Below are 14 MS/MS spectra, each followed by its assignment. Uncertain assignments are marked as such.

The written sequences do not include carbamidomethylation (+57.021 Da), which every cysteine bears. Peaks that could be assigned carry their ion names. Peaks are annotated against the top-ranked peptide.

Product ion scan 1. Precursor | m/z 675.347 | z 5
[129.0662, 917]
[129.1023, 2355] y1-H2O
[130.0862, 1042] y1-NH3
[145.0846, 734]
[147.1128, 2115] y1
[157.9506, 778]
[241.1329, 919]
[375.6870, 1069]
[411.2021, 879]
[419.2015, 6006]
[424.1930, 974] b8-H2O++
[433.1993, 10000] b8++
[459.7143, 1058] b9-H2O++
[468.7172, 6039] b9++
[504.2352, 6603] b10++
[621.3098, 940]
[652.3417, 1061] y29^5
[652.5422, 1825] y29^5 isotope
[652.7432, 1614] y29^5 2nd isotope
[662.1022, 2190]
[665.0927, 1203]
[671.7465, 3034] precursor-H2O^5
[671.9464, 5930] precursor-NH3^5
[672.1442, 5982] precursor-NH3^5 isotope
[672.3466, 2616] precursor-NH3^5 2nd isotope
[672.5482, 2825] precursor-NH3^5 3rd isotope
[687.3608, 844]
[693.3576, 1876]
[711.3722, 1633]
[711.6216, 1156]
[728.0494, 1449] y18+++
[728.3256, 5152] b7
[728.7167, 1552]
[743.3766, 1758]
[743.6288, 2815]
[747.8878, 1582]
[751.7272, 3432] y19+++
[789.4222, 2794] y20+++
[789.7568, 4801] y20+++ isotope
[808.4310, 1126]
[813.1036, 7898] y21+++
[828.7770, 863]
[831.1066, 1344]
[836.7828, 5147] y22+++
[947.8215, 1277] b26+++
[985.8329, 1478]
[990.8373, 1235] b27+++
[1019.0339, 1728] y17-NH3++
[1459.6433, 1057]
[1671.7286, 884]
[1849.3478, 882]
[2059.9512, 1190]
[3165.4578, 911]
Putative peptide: DAQRAADHAALAQERQQLQAARQELAEQQK
Confidence: good, 90%

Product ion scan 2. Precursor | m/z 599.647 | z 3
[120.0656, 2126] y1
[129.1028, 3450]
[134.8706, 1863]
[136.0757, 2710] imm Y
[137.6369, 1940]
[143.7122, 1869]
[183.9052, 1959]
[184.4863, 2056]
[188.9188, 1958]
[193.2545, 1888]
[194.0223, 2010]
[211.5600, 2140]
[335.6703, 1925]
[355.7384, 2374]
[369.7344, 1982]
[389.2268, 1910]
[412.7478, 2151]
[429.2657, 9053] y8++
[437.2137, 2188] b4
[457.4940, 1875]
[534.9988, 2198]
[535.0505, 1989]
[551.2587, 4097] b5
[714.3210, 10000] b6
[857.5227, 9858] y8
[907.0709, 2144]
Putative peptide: DALHNYPEPATRKALT
Confidence: good, 90%

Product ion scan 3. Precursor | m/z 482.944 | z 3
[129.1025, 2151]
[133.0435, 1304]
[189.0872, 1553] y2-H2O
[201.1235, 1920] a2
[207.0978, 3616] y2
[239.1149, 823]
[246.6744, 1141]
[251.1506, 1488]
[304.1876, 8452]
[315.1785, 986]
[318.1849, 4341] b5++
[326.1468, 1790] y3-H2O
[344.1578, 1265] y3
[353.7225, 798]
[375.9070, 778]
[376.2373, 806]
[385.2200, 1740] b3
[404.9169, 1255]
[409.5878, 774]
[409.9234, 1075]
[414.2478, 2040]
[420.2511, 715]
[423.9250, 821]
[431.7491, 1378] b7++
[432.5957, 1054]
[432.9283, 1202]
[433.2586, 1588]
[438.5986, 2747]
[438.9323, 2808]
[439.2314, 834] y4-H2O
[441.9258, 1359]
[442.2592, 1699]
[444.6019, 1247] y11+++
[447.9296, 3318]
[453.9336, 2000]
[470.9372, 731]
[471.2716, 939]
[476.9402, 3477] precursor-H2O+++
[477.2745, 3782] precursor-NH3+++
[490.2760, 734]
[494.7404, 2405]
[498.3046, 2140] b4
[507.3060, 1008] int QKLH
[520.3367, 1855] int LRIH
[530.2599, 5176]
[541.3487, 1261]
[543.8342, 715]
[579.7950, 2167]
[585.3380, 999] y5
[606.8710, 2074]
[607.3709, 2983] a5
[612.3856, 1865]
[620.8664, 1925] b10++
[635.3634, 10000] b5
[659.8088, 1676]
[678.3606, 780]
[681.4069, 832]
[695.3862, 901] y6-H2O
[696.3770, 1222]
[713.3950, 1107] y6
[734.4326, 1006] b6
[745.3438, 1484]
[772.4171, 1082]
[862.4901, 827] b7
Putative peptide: DLRIHVQKLHTS
Confidence: firm, 99%

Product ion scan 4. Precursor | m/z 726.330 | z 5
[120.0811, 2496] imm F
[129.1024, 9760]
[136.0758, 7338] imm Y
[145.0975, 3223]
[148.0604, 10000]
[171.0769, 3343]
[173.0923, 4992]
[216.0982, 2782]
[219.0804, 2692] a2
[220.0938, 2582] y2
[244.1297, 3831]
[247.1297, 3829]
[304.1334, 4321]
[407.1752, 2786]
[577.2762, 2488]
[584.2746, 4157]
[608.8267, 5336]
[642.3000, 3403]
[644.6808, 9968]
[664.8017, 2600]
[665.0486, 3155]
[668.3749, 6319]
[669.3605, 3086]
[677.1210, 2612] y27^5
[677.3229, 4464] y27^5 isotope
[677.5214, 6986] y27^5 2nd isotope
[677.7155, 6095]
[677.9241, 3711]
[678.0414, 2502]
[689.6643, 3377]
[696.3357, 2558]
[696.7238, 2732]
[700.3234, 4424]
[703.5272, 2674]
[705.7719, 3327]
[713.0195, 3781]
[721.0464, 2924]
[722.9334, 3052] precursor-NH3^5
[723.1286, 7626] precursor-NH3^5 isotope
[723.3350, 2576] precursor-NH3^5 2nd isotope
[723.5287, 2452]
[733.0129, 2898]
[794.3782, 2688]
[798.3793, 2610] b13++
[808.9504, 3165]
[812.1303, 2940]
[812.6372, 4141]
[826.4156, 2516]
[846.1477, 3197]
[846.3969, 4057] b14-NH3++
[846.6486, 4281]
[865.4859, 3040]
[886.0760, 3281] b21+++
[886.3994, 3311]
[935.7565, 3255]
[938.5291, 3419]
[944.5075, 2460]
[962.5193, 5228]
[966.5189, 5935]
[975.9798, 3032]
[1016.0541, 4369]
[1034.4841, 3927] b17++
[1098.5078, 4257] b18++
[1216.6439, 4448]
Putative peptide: DMHANRSEELRQQLETEQHYCFVYKSQSN
Confidence: tentative, 60%

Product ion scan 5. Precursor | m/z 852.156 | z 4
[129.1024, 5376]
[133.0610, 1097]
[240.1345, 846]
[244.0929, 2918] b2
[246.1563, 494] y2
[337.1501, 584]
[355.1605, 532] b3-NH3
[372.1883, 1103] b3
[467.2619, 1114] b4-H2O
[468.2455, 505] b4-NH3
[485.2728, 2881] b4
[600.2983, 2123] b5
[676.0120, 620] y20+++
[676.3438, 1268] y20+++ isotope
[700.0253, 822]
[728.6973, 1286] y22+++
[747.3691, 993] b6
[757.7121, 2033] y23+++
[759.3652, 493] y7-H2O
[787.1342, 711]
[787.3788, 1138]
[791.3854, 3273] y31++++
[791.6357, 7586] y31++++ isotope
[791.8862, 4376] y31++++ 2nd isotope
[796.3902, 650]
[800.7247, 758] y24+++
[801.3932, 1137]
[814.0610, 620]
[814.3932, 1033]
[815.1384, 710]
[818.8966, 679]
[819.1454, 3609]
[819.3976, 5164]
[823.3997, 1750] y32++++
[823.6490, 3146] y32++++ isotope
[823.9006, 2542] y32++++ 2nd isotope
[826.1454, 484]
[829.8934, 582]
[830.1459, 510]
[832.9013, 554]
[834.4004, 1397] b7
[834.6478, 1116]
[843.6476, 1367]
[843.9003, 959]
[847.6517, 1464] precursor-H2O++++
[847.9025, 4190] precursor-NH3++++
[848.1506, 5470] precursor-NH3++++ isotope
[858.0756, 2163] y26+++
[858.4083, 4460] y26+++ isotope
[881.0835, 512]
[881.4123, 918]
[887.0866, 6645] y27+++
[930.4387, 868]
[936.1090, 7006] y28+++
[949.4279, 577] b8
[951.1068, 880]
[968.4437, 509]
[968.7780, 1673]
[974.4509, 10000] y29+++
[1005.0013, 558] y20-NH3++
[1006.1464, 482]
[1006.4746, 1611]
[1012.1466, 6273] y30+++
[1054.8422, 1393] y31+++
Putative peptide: DQKLDFSDGESSAPNKGGPRSGGNRASVESERA
Confidence: good, 90%

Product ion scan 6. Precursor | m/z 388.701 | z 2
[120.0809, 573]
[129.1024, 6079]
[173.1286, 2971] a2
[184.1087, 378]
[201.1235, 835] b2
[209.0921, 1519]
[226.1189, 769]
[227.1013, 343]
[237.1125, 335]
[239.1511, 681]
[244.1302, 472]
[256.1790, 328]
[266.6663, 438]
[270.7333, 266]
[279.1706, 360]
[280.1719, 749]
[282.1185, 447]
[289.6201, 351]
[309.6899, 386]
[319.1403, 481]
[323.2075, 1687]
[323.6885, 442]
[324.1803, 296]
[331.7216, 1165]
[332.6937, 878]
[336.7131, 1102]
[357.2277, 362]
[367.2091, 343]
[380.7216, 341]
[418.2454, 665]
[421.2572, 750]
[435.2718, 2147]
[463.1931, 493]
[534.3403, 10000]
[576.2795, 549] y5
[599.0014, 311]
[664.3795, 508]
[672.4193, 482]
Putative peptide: ISHVYGT
Confidence: speculative, 30%

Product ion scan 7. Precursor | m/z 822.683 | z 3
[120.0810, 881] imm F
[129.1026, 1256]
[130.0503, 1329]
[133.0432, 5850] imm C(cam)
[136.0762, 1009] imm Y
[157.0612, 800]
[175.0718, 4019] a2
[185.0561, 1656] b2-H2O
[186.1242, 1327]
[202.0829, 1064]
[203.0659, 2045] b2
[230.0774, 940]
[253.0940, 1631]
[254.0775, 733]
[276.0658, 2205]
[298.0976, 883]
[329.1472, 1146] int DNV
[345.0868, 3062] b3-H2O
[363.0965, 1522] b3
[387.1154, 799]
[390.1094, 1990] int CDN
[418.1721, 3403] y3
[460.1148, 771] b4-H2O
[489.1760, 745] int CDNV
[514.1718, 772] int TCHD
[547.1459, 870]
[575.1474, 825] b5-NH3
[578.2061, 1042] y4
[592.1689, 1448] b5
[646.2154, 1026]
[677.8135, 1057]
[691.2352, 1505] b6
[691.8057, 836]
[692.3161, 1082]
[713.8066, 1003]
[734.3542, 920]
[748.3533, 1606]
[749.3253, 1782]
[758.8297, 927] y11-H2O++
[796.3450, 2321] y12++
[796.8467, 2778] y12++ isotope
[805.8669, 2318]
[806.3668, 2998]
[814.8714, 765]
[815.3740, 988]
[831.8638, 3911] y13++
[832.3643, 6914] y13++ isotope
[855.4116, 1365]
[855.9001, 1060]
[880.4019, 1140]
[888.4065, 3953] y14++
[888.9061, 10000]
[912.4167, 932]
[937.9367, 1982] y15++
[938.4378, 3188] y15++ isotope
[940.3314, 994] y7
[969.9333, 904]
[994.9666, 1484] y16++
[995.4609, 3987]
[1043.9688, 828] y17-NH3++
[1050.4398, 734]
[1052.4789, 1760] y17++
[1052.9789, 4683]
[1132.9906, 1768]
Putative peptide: DSCDNVIAGFRYKCTTCHDF
Confidence: firm, 99%

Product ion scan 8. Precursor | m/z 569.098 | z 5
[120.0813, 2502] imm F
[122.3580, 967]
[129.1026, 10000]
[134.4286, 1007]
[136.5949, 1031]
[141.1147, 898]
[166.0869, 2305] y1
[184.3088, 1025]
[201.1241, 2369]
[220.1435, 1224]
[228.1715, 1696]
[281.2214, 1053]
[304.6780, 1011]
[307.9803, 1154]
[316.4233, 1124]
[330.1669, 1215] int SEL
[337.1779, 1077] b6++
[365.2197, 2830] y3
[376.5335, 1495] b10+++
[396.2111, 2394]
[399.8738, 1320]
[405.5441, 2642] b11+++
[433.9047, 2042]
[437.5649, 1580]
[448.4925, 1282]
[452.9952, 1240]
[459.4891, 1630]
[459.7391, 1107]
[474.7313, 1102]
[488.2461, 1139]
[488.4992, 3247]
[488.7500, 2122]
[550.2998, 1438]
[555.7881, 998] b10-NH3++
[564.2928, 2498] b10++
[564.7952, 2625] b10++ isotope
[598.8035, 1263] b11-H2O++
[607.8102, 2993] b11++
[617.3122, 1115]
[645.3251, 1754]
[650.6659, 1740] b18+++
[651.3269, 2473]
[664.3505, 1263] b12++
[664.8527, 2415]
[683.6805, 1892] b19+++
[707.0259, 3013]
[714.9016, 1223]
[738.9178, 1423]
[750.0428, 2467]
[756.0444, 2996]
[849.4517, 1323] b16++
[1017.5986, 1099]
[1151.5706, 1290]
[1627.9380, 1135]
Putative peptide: DARMKAFGLHSLVVDGHDVSELVKAF
Confidence: good, 90%

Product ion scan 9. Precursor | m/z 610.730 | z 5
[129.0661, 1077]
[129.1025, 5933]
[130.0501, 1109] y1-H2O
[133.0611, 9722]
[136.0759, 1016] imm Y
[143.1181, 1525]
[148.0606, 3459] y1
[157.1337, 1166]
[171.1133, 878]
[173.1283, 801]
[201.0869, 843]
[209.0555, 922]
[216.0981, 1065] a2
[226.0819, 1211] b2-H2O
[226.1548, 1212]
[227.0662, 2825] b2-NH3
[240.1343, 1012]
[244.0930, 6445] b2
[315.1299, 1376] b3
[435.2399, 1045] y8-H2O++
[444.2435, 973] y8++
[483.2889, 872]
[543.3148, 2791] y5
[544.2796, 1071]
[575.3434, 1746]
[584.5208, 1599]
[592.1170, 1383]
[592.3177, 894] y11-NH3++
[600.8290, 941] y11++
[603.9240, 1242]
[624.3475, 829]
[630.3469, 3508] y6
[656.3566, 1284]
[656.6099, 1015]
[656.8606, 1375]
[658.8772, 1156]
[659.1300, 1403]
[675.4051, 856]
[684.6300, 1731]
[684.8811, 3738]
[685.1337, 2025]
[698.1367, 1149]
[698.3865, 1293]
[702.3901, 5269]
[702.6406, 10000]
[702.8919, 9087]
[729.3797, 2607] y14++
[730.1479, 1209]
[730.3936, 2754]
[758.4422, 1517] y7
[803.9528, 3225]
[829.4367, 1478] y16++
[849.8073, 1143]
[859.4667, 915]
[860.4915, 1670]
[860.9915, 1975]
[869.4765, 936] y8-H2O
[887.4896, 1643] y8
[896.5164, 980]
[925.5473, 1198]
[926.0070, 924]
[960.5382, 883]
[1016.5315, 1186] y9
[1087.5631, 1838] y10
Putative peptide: DQALELRKYFKSLGAEIAEEKSPKGIE
Confidence: good, 90%

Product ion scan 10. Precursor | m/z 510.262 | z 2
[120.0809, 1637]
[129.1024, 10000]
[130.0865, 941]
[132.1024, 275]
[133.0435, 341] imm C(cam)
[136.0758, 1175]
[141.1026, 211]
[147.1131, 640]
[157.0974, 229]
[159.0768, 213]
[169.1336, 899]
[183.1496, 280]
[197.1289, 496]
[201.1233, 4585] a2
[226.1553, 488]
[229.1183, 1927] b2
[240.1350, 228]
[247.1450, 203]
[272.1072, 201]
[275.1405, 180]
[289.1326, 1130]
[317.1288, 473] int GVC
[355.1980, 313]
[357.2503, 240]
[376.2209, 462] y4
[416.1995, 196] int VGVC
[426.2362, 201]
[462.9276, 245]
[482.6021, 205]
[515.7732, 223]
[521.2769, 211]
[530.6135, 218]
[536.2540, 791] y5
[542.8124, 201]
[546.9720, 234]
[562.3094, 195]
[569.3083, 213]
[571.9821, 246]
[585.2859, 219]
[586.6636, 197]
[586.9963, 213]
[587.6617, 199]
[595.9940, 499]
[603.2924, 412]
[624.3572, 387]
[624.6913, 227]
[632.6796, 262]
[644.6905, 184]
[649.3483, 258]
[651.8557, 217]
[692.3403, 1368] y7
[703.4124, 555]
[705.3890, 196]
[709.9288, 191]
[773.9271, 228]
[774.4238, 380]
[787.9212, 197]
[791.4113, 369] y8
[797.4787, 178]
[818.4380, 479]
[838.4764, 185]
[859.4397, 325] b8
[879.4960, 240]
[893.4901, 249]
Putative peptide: DIVGVCKSAA
Confidence: firm, 99%

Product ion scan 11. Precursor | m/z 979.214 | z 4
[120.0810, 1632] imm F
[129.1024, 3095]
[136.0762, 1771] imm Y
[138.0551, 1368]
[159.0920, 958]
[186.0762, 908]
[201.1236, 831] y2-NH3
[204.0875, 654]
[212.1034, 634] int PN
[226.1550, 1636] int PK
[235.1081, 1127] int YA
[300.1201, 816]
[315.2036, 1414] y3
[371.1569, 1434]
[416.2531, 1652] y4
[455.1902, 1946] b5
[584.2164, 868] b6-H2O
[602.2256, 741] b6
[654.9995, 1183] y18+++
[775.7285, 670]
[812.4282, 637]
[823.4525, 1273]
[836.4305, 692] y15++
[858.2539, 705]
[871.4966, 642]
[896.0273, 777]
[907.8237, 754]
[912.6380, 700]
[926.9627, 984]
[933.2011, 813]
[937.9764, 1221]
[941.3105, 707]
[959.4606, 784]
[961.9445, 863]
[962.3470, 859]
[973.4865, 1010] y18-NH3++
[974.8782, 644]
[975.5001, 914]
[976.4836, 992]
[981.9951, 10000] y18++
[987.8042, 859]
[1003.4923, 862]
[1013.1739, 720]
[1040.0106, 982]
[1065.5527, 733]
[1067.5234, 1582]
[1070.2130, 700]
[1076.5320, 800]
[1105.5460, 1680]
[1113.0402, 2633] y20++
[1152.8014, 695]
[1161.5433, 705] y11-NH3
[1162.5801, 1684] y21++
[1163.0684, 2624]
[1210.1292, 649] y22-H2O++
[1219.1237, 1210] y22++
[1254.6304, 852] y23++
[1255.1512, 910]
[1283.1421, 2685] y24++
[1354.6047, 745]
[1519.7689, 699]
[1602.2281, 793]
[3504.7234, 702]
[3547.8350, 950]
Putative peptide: [+42.0106]-SGPNGM[+15.9949]LYGGDEIGALVFDPGHHSLRVGYAQEDTPKA
Confidence: good, 90%

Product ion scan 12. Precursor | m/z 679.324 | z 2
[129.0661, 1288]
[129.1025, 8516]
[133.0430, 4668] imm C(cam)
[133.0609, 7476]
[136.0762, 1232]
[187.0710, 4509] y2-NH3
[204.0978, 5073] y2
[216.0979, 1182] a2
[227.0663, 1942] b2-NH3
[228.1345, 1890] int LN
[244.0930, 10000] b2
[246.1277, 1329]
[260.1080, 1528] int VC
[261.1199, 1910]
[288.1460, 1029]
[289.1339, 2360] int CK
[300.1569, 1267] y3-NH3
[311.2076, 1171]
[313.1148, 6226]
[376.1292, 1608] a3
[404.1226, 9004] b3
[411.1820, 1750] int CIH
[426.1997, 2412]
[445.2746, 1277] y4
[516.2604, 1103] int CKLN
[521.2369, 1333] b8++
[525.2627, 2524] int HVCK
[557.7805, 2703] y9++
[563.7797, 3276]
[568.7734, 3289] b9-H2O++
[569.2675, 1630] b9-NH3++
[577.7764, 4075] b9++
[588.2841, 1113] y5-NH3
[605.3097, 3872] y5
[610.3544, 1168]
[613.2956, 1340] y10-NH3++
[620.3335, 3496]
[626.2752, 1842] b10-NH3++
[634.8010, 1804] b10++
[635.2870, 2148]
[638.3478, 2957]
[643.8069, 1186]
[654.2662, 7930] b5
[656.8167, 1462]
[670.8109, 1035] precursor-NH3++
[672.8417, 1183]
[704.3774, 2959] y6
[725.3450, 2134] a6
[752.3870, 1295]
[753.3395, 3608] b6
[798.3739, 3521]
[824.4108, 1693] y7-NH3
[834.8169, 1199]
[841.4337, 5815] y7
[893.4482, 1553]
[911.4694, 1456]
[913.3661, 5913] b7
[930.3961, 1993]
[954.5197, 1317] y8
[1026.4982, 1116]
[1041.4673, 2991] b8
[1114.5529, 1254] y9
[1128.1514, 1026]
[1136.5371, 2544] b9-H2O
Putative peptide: DQCIHVCKLNA
Confidence: firm, 99%

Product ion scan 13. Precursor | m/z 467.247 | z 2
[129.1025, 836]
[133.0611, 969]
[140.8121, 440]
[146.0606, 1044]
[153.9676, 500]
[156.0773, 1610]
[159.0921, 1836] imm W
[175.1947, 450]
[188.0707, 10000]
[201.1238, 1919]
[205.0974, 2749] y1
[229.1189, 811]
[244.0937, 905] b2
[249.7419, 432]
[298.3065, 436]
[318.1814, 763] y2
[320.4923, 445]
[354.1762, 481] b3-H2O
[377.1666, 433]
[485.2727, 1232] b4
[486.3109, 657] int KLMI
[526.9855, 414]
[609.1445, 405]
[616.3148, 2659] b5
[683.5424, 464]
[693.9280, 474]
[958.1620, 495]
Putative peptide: DQKLMIW
Confidence: firm, 99%

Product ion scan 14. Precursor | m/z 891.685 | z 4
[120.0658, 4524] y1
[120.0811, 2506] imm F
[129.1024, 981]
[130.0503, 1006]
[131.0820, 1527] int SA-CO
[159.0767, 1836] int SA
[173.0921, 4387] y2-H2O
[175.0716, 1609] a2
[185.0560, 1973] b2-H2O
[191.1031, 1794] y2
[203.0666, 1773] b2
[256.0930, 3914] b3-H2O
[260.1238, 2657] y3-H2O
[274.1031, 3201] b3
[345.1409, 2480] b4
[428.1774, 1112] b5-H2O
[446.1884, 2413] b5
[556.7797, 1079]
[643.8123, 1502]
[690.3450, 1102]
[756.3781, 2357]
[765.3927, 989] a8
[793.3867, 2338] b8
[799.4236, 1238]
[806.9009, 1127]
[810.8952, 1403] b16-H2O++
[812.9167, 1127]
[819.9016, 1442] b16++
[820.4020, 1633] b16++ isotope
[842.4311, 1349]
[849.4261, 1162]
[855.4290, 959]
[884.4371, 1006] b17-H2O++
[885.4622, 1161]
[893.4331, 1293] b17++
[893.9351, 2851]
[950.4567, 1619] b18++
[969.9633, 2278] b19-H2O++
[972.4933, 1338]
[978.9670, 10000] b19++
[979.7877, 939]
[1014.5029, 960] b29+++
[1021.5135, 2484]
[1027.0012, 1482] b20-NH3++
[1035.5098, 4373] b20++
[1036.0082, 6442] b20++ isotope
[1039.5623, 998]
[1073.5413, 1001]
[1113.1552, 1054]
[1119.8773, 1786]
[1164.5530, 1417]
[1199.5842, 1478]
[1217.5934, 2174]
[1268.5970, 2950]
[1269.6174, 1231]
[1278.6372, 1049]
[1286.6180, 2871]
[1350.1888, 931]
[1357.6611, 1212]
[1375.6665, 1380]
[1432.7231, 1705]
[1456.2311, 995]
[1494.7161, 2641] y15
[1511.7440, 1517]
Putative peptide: DSAATPIHPRSMISSSFNGLPLSRPNYGSTGSSAT
Confidence: good, 90%

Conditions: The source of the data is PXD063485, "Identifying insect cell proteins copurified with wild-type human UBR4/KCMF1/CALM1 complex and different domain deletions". The sample under study is from Trichoplusia ni. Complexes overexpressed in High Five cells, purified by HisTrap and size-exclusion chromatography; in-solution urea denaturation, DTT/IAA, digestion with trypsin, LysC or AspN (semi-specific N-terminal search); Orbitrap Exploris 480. The sample: strain: High Five cells; material: purified recombinant human UBR4/KCMF1/CALM1 complex with copurified insect proteins; extract: HisTrap affinity and size-exclusion purification. Proteolysis was carried out with Asp-N. Fragmentation: HCD; instrument: Orbitrap Exploris 480.